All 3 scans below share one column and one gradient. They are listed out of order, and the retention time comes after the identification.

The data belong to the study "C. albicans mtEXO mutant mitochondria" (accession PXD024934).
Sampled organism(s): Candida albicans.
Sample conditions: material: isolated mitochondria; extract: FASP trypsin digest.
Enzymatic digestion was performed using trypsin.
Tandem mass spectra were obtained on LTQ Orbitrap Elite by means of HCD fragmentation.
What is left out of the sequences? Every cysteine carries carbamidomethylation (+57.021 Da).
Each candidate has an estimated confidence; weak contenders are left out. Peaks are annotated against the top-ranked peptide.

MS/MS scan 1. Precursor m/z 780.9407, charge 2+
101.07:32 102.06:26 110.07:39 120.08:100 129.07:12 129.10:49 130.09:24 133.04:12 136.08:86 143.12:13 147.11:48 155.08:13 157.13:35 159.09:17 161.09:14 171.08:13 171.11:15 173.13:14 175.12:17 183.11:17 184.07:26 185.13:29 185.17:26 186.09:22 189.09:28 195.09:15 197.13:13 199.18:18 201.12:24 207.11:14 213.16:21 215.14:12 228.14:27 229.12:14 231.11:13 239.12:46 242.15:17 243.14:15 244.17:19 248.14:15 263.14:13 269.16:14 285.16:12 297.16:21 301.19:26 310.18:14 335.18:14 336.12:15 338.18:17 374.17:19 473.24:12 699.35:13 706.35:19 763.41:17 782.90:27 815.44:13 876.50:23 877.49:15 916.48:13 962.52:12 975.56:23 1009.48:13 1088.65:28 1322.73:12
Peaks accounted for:
Imm-Q: 101.07
y1-18: 129.10
y1-17: 130.09
y1: 147.11
a2: 161.09
b2-18: 171.08
b2: 189.09
y3: 335.18
b4: 374.17
b5: 473.24
y7: 763.41
y8: 876.50
y9: 975.56
y10: 1088.65
Matches: {"TSGQVLVISDLLGMK": "99%"}
RT (min): 149.5

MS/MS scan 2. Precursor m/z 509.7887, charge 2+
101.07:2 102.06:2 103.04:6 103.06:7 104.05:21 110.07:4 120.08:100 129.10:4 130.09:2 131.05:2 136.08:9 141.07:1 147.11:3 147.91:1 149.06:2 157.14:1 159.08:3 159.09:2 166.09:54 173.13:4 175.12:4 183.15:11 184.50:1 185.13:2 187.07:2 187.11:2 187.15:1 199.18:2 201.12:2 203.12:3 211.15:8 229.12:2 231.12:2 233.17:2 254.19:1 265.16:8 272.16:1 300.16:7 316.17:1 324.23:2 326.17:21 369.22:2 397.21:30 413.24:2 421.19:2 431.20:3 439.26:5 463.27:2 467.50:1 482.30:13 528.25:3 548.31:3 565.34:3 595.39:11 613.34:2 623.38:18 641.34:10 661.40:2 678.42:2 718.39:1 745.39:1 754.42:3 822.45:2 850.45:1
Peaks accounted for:
Imm-M: 104.05
Imm-F: 120.08
AI-28 internal: 157.14
DA-28 internal: 159.08
y1: 166.09
a2: 183.15
AI internal: 185.13
DA internal: 187.07
ID-28 internal: 201.12
MV-28 internal: 203.12
b2: 211.15
ID internal: 229.12
MV internal: 231.12
y2: 265.16
IDA internal: 300.16
AIM internal: 316.17
b3: 324.23
PID internal: 326.17
PIDA internal: 397.21
IDAI internal: 413.24
DAIM internal: 431.20
b4: 439.26
a6: 595.39
b6: 623.38
PIDAIM internal: 641.34
b7: 754.42
Matches: {"IPIDAIMVF": "98%"}
RT (min): 164.6

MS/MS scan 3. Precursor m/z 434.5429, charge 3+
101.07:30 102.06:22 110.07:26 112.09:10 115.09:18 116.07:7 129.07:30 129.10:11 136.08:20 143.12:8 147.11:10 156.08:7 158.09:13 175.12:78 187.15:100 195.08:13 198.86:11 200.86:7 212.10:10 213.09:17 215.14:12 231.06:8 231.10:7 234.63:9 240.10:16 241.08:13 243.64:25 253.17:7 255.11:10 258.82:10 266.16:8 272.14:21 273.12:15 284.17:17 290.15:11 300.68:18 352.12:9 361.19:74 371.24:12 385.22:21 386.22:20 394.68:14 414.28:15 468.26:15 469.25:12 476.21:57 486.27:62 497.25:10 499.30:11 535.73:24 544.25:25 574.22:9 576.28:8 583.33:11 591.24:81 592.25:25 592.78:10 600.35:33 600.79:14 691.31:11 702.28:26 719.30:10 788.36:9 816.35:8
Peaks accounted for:
Imm-Q: 101.07
Imm-R-17: 112.09
y1-17: 158.09
y1: 175.12
a2: 187.15
DP internal: 213.09
b2: 215.14
N[+0.9840]D internal: 231.06
b4-18^2+: 234.63
b4^2+: 243.64
y2-18: 272.14
y2-17: 273.12
y2: 290.15
y3: 361.19
b3: 371.24
LRD internal: 385.22
b4-18: 468.26
y4: 476.21
b4: 486.27
RDPQ internal: 497.25
y9-17^2+: 535.73
y9^2+: 544.25
y5-17: 574.22
y5: 591.24
y10^2+: 600.79
y6-17: 702.28
y6: 719.30
y7: 816.35
Matches: {"TLRDPQN[+0.9840]DADR": "99%"}
RT (min): 21.7